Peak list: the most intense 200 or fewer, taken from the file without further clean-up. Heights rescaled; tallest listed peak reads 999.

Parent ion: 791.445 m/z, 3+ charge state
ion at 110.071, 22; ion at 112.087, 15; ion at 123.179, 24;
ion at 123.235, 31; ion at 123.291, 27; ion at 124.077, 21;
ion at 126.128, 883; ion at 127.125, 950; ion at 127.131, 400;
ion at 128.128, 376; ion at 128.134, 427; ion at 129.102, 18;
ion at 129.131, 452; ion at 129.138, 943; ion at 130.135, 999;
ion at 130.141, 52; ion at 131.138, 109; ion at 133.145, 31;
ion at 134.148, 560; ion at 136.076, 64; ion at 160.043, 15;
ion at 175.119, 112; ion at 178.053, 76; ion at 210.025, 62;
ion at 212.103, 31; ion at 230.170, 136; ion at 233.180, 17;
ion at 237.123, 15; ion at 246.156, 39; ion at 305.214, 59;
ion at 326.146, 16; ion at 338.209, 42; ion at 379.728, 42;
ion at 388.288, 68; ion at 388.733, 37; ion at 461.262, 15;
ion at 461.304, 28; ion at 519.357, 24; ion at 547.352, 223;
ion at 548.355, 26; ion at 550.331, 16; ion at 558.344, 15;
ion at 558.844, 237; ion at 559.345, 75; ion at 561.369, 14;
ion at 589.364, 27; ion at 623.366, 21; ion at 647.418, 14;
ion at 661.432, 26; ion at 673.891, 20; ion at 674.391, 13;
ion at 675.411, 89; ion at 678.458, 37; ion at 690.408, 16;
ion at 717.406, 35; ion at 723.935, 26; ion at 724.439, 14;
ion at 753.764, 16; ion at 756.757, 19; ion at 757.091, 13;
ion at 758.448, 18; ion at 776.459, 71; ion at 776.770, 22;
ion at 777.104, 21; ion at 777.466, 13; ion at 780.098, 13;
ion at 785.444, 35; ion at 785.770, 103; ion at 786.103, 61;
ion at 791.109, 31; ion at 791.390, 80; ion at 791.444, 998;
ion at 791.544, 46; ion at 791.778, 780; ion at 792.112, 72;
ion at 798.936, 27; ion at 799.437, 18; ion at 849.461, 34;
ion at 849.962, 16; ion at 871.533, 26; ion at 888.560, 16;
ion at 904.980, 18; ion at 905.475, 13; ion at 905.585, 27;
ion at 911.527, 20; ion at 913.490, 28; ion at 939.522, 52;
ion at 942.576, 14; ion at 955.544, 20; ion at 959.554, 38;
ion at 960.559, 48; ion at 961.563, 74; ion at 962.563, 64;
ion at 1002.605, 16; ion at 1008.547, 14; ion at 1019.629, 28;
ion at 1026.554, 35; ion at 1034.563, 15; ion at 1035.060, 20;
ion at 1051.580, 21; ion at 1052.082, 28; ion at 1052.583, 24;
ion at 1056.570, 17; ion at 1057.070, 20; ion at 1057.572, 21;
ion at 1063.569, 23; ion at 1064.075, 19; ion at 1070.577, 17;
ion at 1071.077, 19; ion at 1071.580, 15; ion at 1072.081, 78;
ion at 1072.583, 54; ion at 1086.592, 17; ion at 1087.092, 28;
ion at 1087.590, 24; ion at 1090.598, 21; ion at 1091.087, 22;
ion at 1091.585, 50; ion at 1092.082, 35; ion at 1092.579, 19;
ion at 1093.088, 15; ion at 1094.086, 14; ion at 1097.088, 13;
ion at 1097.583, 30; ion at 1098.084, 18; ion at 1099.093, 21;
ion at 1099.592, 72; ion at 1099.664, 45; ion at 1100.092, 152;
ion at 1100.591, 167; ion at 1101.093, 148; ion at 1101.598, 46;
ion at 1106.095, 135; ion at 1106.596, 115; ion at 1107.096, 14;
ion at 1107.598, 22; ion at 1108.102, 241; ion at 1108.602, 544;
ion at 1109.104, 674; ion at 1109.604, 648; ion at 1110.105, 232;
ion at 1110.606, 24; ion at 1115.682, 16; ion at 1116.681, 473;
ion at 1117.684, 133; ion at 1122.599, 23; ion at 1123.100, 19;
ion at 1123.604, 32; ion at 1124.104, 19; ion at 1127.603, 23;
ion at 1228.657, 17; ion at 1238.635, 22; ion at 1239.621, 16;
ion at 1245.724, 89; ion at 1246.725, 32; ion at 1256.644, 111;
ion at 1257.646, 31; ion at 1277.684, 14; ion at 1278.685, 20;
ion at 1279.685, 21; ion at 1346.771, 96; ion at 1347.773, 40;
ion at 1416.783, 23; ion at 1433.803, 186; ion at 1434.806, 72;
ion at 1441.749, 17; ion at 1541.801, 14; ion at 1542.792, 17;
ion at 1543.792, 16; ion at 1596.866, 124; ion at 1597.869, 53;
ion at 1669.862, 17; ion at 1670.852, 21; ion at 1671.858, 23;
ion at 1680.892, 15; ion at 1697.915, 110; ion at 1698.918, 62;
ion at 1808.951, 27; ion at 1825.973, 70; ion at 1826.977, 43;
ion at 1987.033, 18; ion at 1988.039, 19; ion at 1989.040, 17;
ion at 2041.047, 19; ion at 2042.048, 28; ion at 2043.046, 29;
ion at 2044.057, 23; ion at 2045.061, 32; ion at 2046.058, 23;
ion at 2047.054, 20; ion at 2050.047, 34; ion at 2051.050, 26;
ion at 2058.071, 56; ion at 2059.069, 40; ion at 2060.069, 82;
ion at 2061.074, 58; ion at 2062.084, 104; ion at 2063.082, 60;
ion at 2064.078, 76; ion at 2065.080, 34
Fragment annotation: y1 175.119 | y2 246.156 | y3 678.458 | y5 905.585 | y6 1019.629 | y7 1116.681 | y7++ 558.844 | y8 1245.724 | y8++ 623.366 | y9 1346.771 | y9++ 673.891 | y10 1433.803 | y10++ 717.406 | y11 1596.866 | y11++ 798.936 | y12 1697.915 | y12++ 849.461 | y13 1825.973 | y13++ 913.490 | b2 547.352 | b3 675.411 | b3++ 338.209 | b4 776.459 | b4++ 388.733 | b5 939.522 | b6 1026.554 | b7 1127.603 | b8 1256.644 | y3-NH3 661.432 | y5-NH3 888.560 | y6-NH3 1002.605 | y7-NH3 1099.664 | y7-NH3++ 550.331 | y10-NH3 1416.783 | y12-NH3 1680.892 | y13-NH3 1808.951 | y13-NH3++ 904.980 | b4-H2O 758.448 | b4-H2O++ 379.728 | b5-H2O++ 461.262 | b6-H2O 1008.547 | b8-H2O 1238.635 | b8-NH3 1239.621 | b14-H2O++ 1090.598 | a2 519.357 | a3 647.418 | a5 911.527 | a8 1228.657 | prec-H2O+++ 785.444 | prec-NH3+++ 785.770 | prec+++ 791.444 | internal-PN 212.103 | internal-PNN 326.146 | internal-K[+304.2071]Q 561.369 | internal-PNNLK[+304.2071] 871.533 | internal-PNNLK[+304.2071]A 942.576 | immonium R-NH3 112.087 | immonium Y 136.076 | whole tag 305.214 | tag reporter 126.128 | tag reporter 127.125 | tag reporter 127.131 | tag reporter 128.128 | tag reporter 128.134 | tag reporter 129.131 | tag reporter 129.138 | tag reporter 130.135 | tag reporter 130.141 | tag reporter 131.138 | tag reporter 133.145 | tag reporter 134.148 | b2 isotope 548.355 | y7++ isotope 559.345 | y9++ isotope 674.391 | b4 isotope 777.466 | prec-NH3+++ isotope 786.103 | prec+++ isotope 791.778 | prec+++ 2nd isotope 792.112 | y11++ isotope 799.437 | y12++ isotope 849.962 | y13-NH3++ isotope 905.475 | y7 isotope 1117.684 | y8 isotope 1246.725 | b8 isotope 1257.646 | y9 isotope 1347.773 | y10 isotope 1434.806 | y11 isotope 1597.869 | y12 isotope 1698.918 | y13 isotope 1826.977
ID: NK[+304.2071]QTYSTEPNNLK[+304.2071]AR
Match probability: 99%
Mods: a TMTpro tag on K2 and a TMTpro tag on K13; Chemical formula: C90[13C]14H172N26[15N]4O32; Theoretical neutral mass: 2371.3105 Da; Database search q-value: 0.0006; Species: Mus musculus; Precursor neutral mass: 2371.313 Da; Order not fixed by the main ion series: N1-K2, N11-L12

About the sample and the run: The study covers Acyrthosiphon pisum and Mus musculus. Experimental condition: material: tissue membrane protein fraction (pooled TMT mix of six tissues); tmt channels: kidney, heart, brain, liver, brown adipose tissue, white adipose tissue (2 replicates each), tissue mixture; extract: SDC-ACE enriched de-palmitoylated peptides; method: TMTpro labelling, high pH RP fractionation, Orbitrap Exploris 480, HCD; fraction: high pH fraction 04. Proteolytic enzyme: trypsin. Fragmentation: HCD.